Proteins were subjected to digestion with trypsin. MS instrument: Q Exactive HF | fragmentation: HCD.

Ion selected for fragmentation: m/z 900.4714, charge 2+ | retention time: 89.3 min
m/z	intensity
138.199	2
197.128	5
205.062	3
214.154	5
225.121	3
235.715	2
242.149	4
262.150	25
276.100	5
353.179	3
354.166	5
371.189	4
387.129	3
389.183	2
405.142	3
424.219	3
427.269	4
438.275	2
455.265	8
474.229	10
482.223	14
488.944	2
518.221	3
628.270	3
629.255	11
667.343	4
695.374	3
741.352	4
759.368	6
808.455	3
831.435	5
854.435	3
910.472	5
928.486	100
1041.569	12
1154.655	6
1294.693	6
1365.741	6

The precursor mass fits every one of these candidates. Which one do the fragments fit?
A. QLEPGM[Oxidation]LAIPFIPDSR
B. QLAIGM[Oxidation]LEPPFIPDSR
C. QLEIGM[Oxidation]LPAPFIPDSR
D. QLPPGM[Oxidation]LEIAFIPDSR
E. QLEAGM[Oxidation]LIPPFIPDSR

Option E: QLEAGM[Oxidation]LIPPFIPDSR. b and y ions with a match: 5 for A, 5 for B, 5 for C, 3 for D and 9 for E.

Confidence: confident
What each peak is: 205.062 = int GM[Oxidation] | 214.154 = a_2 | 225.121 = b_2-NH3 | 242.149 = b_2 | 262.150 = y_2 | 276.100 = int AGM[Oxidation] | 353.179 = b_3-H2O | 354.166 = b_3-NH3 | 371.189 = b_3 | 389.183 = int AGM[Oxidation]L | 405.142 = int EAGM[Oxidation] | 424.219 = b_4-H2O | 455.265 = int IPPF | 474.229 = y_4 | 482.223 = b_5-NH3 | 628.270 = b_6-H2O | 629.255 = b_6-NH3 | 667.343 = int PPFIPD | 695.374 = b_7-CH4SO | 741.352 = b_7-H2O | 759.368 = b_7 | 808.455 = b_8-CH4SO | 831.435 = y_7 | 854.435 = b_8-H2O | 910.472 = y_8-H2O | 928.486 = y_8 | 1041.569 = y_9 | 1154.655 = y_10 | 1365.741 = y_13-CH4SO